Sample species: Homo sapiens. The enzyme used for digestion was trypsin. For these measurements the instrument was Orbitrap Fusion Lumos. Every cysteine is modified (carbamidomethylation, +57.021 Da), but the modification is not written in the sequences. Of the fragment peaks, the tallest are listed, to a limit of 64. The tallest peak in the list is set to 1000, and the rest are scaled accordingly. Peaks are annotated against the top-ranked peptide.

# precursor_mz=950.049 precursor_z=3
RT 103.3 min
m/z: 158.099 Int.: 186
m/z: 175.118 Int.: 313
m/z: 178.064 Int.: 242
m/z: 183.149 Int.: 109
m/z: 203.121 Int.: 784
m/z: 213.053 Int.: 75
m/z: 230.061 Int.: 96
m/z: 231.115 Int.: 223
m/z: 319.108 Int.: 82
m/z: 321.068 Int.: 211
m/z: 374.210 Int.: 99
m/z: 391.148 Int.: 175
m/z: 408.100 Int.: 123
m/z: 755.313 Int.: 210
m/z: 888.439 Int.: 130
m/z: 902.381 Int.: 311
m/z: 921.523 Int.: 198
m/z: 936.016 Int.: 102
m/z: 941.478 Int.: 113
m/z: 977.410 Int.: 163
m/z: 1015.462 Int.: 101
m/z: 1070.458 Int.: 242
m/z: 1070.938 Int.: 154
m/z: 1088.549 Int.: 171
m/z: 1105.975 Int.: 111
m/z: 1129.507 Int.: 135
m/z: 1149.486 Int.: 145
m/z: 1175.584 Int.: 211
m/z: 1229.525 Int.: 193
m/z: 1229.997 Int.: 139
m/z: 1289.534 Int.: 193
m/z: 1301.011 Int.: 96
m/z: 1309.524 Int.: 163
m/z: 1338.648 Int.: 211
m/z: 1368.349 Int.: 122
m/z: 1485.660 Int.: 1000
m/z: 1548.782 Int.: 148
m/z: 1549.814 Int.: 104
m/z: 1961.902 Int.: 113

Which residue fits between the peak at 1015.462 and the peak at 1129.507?
It works out to 114.045, which fits asparagine (N) (residue mass 114.043).

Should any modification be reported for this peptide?
No, none.

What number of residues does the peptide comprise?
23 residues in total.

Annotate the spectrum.
- y1, 175.12
- y6, 755.31
- y7, 902.38
- y8, 1015.46
- y9, 1129.51
- y10, 1289.53
- y12, 1485.66
- y16²⁺, 977.41
- y17²⁺, 1070.46
- y18²⁺, 1105.98
- y19²⁺, 1149.49
- y21²⁺, 1309.52
- b2, 231.12
- b3, 391.15
- y21-NH3²⁺, 1301.01
- a2, 203.12
- int(CSA), 319.11
- int(CC), 321.07
- int(CCS), 408.10

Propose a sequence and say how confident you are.
MVCCSAWSEDHPVCNLFTCGFDR
Match probability: 99%

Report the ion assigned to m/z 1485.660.
The signal at m/z 1485.660 is annotated y12: the last 12 residues (PVCNLFTCGFDR), charge 1+.